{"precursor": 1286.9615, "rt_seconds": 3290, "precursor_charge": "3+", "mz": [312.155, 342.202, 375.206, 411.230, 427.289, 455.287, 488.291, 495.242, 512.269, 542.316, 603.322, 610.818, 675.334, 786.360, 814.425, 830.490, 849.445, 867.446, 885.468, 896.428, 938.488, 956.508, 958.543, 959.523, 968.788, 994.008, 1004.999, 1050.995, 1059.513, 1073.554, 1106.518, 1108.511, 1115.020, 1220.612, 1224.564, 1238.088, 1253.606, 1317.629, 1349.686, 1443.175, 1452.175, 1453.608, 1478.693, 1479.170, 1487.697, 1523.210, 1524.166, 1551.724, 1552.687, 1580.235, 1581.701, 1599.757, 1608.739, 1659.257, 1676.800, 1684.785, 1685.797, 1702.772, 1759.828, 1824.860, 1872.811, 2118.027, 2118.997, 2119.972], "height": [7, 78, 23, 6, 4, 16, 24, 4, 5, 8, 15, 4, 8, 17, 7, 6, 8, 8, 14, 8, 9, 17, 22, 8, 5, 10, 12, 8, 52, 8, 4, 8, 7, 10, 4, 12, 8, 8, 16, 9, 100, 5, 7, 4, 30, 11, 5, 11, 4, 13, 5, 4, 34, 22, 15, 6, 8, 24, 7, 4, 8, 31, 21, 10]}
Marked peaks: y3 +MPK = 375.206, y4 +I = 488.291, y5 +D = 603.322, y7 +KV = 830.490, y8 +Q = 958.543, y9 +D = 1073.554, y10 +F = 1220.612, y10^2 = 610.818, y11 +E = 1349.686, y11^2 = 675.334, y14 +NNV = 1676.800, y15^2 +D = 896.428, y18 +PTQ = 2118.027, y18^2 = 1059.513, y21^2 +TQQ = 1238.088, y25^2 = 1452.175, y26^2 +A = 1487.697, y27^2 +A = 1523.210, y28^2 +G = 1551.724, y29^2 +G = 1580.235, y30^2 +G = 1608.739, y31^2 +T = 1659.257, y32^2 +S = 1702.772, b3 +LVE = 342.202, b4 +L = 455.287, b5 +S = 542.316, b9 = 814.425, b10 +A = 885.468, b11 +A = 956.508, y18-17^2 = 1050.995, y19-17^2 = 1115.020, y25-18^2 = 1443.175, y26-18^2 = 1478.693, y26-17^2 = 1479.170, y30-18^2 = 1599.757, b10-18 = 867.446, b11-18 = 938.488, a4 = 427.289
Ranking:
1) LVELSTGGGAAPTTETQQPTQDNNVEFDQKVDIMPK (prob. 0.99)
Elemental formula: C164H264N44O61S
Calculated mass: 3857.8629 Da
Matched intensity: 78%
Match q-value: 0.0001
From protein: Fatty acid synthase (PSYICH_LOCUS15116, A0A9P0DBQ1)
Location: 2076-2111
Organism: Psylliodes chrysocephalus
Measured neutral mass: 3857.863 Da

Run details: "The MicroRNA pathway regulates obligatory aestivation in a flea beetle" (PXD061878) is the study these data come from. Material from Psylliodes chrysocephalus was analysed. Conditions of this sample: material: whole body, adult females (pool of 4). Protease used: trypsin. Which instrument and fragmentation? Q Exactive and HCD.